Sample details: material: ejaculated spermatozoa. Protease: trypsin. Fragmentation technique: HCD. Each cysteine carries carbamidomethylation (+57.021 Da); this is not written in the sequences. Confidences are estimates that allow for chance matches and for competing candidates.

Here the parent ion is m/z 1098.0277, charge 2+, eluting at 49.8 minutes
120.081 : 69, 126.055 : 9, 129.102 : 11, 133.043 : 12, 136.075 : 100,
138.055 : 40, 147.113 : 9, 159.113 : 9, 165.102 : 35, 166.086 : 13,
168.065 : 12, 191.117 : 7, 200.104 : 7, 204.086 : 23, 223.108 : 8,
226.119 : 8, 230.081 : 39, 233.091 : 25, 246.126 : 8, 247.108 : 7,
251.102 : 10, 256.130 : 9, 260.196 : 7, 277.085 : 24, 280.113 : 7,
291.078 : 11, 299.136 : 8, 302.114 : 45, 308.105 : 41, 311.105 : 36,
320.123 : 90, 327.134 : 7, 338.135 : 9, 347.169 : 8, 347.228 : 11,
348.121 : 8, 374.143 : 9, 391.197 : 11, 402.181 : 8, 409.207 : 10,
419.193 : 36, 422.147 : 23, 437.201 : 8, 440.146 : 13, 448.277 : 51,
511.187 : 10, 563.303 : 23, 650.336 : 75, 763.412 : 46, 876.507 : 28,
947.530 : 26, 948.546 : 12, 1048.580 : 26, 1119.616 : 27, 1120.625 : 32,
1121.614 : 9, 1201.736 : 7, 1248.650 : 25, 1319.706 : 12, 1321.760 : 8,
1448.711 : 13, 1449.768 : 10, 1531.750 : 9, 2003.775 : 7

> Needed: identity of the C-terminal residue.
The residue is lysine (K).

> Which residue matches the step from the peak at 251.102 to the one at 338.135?
A gap of 87.033 fits serine (S), residue mass 87.032.

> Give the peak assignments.
y1-H2O (129.102); imm(Y) (136.075); y1 (147.113); a2 (223.108); b2-H2O (233.091); b2 (251.102); y2 (260.196); internal M[Oxidation]E (277.085); internal YM[Oxidation] (311.105); b3-H2O (320.123); b3 (338.135); y3 (347.228); internal M[Oxidation]EA (348.121); a4 (409.207); b4-H2O (419.193); b4 (437.201); internal YM[Oxidation]E (440.146); y4 (448.277); internal YM[Oxidation]EA (511.187); y5 (563.303); y6 (650.336); y7 (763.412); y8 (876.507); y9 (947.530); y10 (1048.580); y11 (1119.616); y11 isotope (1120.625); y12 (1248.650); y13 (1319.706)

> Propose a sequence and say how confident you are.
YSSVYM[Oxidation]EAEATALLSDTSLK
Conf.: secure

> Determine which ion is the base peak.
Assignment for m/z 136.075: imm(Y), i.e. the immonium ion of tyrosine.

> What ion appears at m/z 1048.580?
The peak at m/z 1048.580 is the ion y10, which here means the last 10 residues (TALLSDTSLK), charge 1+.

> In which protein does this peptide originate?
Calcium-binding tyrosine phosphorylation-regulated protein (CABYR, O75952), residues 374 to 393.